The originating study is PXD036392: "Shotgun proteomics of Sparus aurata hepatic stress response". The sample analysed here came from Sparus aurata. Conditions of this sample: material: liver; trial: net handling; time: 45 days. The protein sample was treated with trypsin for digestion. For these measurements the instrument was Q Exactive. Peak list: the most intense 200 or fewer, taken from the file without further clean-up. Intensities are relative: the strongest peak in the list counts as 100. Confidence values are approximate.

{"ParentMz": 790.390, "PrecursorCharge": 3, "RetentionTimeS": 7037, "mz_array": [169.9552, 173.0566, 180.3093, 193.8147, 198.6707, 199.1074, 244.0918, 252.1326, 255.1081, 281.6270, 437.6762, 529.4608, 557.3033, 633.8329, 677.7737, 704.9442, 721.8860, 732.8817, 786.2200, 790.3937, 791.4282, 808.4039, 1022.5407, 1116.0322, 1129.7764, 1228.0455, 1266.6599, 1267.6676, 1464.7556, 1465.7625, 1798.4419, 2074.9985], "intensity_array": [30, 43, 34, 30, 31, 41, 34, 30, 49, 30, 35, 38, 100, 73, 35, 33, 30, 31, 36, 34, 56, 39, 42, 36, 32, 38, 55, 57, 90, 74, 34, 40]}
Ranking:
  DGEAFGQSLPTPFTLNHPEVGR: good, 90%
Modifications: none; Protein: Adenosine deaminase RNA specific (adar, A0A671WCS5); Taxon: Sparus aurata; Observed mass: 2368.148 Da
Peak assignments:
173.0566: b(2)
557.3033: y(5)
633.8329: y(11) 2+
732.8817: y(13) 2+
790.3937: precursor 3+
808.4039: y(7)
1022.5407: y(9)
1266.6599: y(11)
1267.6676: y(11) 13C
1464.7556: y(13)
1465.7625: y(13) 13C